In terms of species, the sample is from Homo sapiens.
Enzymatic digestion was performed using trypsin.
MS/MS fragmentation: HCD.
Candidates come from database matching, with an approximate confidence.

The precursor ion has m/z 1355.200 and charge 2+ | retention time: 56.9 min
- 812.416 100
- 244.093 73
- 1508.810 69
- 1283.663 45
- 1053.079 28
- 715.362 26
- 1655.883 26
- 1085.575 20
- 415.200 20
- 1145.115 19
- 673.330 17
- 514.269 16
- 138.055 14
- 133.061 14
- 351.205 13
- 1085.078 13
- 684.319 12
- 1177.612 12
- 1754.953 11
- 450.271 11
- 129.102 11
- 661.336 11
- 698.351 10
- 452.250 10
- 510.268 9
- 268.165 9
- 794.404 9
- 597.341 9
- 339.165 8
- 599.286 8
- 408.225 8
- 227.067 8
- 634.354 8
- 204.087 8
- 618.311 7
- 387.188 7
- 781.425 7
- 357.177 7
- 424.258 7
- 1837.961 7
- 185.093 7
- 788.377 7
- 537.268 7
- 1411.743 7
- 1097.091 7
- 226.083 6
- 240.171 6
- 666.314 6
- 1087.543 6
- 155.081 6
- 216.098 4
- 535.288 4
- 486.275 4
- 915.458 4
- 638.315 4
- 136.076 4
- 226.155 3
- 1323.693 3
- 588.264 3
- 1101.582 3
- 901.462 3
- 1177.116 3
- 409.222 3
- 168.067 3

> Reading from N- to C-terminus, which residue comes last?
R (arginine).

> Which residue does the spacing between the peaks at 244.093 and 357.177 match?
Difference 113.084, in line with leucine or isoleucine (L/I) (residue mass 113.084).

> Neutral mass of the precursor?
The value is 2708.385 Da, the product of (m/z − 1.00728) and 2.

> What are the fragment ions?
- y3, 409.222
- y4, 510.268
- y5, 673.330
- y7, 915.458
- y9, 1087.543
- y11, 1283.663
- y13, 1508.810
- y14, 1655.883
- y15, 1754.953
- y19++, 1085.078
- y21++, 1177.116
- b2, 244.093
- b3, 357.177
- b6, 638.315
- y19-CH4SO++, 1053.079
- y21-CH4SO++, 1145.115
- b2-H2O, 226.083
- b2-NH3, 227.067
- b3-H2O, 339.165
- a2, 216.098
- internal PGL, 268.165
- internal PGLM[+15.9949], 415.200
- internal PSPGL, 452.250
- internal PGLM[+15.9949]V, 514.269
- internal PSPGLM[+15.9949], 599.286
- internal PGLM[+15.9949]VF, 661.336
- immonium Y, 136.076
- y19++ isotope, 1085.575

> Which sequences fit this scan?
{"DQIPSPGLM[+15.9949]VFPKPVTALEYTFSR": "99%"}

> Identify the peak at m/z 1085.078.
For m/z 1085.078, the assignment is y19++: the last 19 residues (PGLMVFPKPVTALEYTFSR), charge 2+.

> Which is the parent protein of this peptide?
Sodium/potassium-transporting ATPase subunit beta-3 (ATP1B3, P54709), residues 74 to 97.

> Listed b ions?
b2, b3 and b6.

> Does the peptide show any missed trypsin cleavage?
No missed sites.